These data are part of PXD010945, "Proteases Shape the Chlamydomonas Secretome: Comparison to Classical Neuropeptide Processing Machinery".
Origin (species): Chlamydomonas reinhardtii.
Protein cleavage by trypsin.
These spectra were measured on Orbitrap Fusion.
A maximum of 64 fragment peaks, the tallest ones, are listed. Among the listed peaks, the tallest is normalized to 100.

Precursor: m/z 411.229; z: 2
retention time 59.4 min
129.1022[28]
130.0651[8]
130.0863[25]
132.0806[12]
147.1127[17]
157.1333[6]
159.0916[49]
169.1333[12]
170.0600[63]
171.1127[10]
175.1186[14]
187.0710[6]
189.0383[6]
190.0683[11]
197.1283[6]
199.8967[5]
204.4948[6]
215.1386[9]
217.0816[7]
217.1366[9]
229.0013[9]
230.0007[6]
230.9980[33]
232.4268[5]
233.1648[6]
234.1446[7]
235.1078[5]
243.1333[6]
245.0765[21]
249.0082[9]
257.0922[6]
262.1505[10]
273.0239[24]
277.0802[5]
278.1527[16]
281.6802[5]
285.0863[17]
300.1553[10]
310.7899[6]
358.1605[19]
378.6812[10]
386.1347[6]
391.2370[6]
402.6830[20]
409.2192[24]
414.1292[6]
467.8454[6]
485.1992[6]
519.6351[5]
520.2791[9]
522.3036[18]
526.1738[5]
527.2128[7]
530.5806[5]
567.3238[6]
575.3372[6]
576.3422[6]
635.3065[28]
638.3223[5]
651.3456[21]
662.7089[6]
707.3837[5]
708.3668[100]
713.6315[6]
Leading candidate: LGELYAR
Match confidence: highly likely
Formula: C37H60N10O11 | Monoisotopic mass: 820.4443 Da | Intensity explained: 23% | Bonds covered: 5 of 6 | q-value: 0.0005 | Protein match: Flagellar associated protein (CHLRE_10g454700v5, A0A2K3DBF1) | Location: 221-227 | Protein's organism: Chlamydomonas reinhardtii | Neutral mass: 820.443 Da | Order not fixed by the main ion series: Y5-A6
Matched peaks:
129.1022[28] none
130.0651[8] none
130.0863[25] none
132.0806[12] none
147.1127[17] none
157.1333[6] none
159.0916[49] none
169.1333[12] none
170.0600[63] none
171.1127[10] b2+
175.1186[14] y1+
187.0710[6] none
189.0383[6] none
190.0683[11] none
197.1283[6] none
199.8967[5] none
204.4948[6] none
215.1386[9] none
217.0816[7] none
217.1366[9] none
229.0013[9] none
230.0007[6] none
230.9980[33] none
232.4268[5] none
233.1648[6] none
234.1446[7] none
235.1078[5] none
243.1333[6] none
245.0765[21] none
249.0082[9] none
257.0922[6] none
262.1505[10] none
273.0239[24] none
277.0802[5] none
278.1527[16] none
281.6802[5] none
285.0863[17] none
300.1553[10] b3+
310.7899[6] none
358.1605[19] none
378.6812[10] none
386.1347[6] none
391.2370[6] none
402.6830[20] none
409.2192[24] y3+
414.1292[6] none
467.8454[6] none
485.1992[6] none
519.6351[5] none
520.2791[9] none
522.3036[18] y4+
526.1738[5] none
527.2128[7] none
530.5806[5] none
567.3238[6] none
575.3372[6] none
576.3422[6] none
635.3065[28] none
638.3223[5] none
651.3456[21] y5+
662.7089[6] none
707.3837[5] none
708.3668[100] y6+
713.6315[6] none